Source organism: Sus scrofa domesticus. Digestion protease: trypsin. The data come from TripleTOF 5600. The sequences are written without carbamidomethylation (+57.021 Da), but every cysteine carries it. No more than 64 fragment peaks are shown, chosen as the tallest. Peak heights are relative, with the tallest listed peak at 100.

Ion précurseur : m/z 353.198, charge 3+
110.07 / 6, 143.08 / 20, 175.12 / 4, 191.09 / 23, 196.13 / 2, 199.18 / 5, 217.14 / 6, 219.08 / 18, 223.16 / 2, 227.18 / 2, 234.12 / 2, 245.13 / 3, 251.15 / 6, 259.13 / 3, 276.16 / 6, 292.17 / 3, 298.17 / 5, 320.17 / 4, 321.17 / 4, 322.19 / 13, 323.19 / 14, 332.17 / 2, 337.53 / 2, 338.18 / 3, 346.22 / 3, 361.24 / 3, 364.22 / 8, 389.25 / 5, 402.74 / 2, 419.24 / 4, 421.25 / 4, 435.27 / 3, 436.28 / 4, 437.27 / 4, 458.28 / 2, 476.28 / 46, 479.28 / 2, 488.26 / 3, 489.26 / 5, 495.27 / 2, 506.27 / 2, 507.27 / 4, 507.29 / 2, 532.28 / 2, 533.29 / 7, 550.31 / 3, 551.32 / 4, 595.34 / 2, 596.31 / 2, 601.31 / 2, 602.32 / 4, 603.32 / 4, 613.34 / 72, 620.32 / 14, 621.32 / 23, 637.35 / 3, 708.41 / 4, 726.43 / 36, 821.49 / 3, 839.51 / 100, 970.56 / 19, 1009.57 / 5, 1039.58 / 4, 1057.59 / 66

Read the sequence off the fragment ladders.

Precursor neutral mass is 1056.572 Da (m/z 353.198, charge state 3+).

We read the y series from the C-terminus, starting from water plus a proton (19.018):
y1 175.12: +156.10 = R
y2 276.16: +101.04 = T
y3 389.25: +113.09 = L/I
y4 476.28: +87.03 = S
y5 613.34: +137.06 = H
y6 726.43: +113.09 = L/I
y7 839.51: +113.08 = L/I
y8 970.56: +131.05 = M
Whole peptide (MH+) minus the last y ion: 87.02 = S

The b series goes from the N-terminus, and its starting value is a proton (1.007):
b2 219.08: +218.07 = a gap, perhaps A + M(+15.99), or M + S
b3 332.17: +113.09 = L/I

With a calculated mass of 1056.575 Da, SMILHSITR is the matched peptide. These steps cannot tell L from I.

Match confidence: very strong, 99%
Annotation:
- y1, 175.12
- y2, 276.16
- y3, 389.25
- y4, 476.28
- y5, 613.34
- y6, 726.43
- y7, 839.51
- y8, 970.56
- b2, 219.08
- b3, 332.17
- y4-H2O, 458.28
- y5-H2O, 595.34
- y5-NH3, 596.31
- y5-H2O++, 298.17
- y6-H2O, 708.41
- y7-H2O, 821.49
- a2, 191.09
- prec, 1057.59
- int IL, 227.18
- int LH, 251.15
- int LHS, 338.18
- int MILH, 495.27
- imm. H, 110.07